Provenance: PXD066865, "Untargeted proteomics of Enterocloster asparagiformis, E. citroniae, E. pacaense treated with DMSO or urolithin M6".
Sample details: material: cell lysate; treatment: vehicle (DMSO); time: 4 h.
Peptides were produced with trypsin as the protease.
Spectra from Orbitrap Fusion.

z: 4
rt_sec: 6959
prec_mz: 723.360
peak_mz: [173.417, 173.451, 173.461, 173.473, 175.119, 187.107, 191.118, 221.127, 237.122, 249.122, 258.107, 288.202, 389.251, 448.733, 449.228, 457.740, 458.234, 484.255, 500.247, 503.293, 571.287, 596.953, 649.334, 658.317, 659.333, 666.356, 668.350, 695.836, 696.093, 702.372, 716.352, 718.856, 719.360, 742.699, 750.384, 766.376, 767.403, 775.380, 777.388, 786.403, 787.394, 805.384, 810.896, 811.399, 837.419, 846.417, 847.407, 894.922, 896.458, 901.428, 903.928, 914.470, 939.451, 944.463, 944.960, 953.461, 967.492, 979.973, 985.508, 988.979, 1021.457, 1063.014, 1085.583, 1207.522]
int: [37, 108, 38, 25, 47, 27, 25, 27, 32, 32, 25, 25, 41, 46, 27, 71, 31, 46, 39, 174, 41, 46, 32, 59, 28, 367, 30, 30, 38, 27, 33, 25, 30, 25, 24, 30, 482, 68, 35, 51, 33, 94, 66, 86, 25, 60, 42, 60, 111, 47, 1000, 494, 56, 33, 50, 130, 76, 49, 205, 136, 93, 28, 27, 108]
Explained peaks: 175.119 = y1; 221.127 = internal FT-CO; 249.122 = internal FT; 258.107 = internal AAD; 288.202 = y2; 389.251 = y3; 448.733 = y7-H2O^2; 449.228 = y7-NH3^2; 457.740 = y7^2; 484.255 = y8-H2O^2; 500.247 = b4; 503.293 = y4; 571.287 = b5; 649.334 = y5-NH3; 658.317 = b6; 666.356 = y5; 718.856 = parent-H2O^4; 750.384 = y6-NH3; 766.376 = b14-H2O^2; 767.403 = y6; 775.380 = b14^2; 777.388 = a7; 805.384 = b7; 810.896 = b15^2; 811.399 = b15^2 isotope; 846.417 = b16^2; 894.922 = b17-H2O^2; 896.458 = y7-H2O; 903.928 = b17^2; 914.470 = y7; 944.463 = b18-H2O^2; 944.960 = b18-H2O^2 isotope; 953.461 = b18^2; 967.492 = y8-H2O; 979.973 = b19-H2O^2; 985.508 = y8; 988.979 = b19^2; 1021.457 = b9; 1207.522 = b11
Potential peptides:
- IRDDASFTDGEKLTAADVAFTYNTLR (prob. 99%)
Modifications: none
Monoisotopic mass: 2889.4145 Da
Explained intensity: 83%
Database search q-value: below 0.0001
Protein match: ABC transporter, substrate-binding protein, family 5 (CLOSTASPAR_05210, C0D7G3)
Organism: [Clostridium] asparagiforme
Neutral mass: 2889.411 Da
Order not fixed by the main ion series: I1-D4, T8-D9, G10-E11, K12-T14